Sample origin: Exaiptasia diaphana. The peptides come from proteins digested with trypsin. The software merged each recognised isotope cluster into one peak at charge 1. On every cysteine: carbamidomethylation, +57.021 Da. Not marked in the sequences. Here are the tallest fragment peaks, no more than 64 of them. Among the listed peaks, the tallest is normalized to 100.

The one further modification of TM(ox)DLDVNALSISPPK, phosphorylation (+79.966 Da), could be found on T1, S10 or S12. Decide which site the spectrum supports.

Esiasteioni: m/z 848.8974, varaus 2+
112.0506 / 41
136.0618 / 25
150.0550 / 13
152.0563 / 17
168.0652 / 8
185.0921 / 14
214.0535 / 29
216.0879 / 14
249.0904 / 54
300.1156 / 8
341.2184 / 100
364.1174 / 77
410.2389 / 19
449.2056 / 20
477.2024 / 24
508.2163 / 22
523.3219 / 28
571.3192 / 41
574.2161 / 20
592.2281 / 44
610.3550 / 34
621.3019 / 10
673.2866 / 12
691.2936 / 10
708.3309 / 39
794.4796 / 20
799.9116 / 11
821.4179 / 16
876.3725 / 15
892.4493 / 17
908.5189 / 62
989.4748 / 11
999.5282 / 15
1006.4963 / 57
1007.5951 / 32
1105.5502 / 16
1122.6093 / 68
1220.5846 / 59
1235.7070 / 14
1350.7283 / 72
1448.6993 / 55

Localization to S12 is in line with y4 at 508.2163 and y5 at 621.3019; localization to S10 is not. The ion evidence from b3 at 364.1174, y9 at 1006.4963 and y11 at 1220.5846 matches a modified S12 and not a modification on T1. The residue carrying it is S12: TM(ox)DLDVNALSIS(ph)PPK.

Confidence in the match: 0.99
Ions assigned: b2-CH4SO = 185.0921, b2 = 249.0904, y3 = 341.2184, b3 = 364.1174, y4-H3PO4 = 410.2389, a4 = 449.2056, b4 = 477.2024, y4 = 508.2163, y5-H3PO4 = 523.3219, b5-H2O = 574.2161, b5 = 592.2281, y6-H3PO4 = 610.3550, y5 = 621.3019, b6-H2O = 673.2866, b6 = 691.2936, y6 = 708.3309, y8-H3PO4 = 794.4796, prec-H3PO4 2+ = 799.9116, y7 = 821.4179, b8 = 876.3725, y8 = 892.4493, y9-H3PO4 = 908.5189, y9 = 1006.4963, y10-H3PO4 = 1007.5951, y10 = 1105.5502, y11-H3PO4 = 1122.6093, y11 = 1220.5846, y12-H3PO4 = 1235.7070, y13-H3PO4 = 1350.7283, y13 = 1448.6993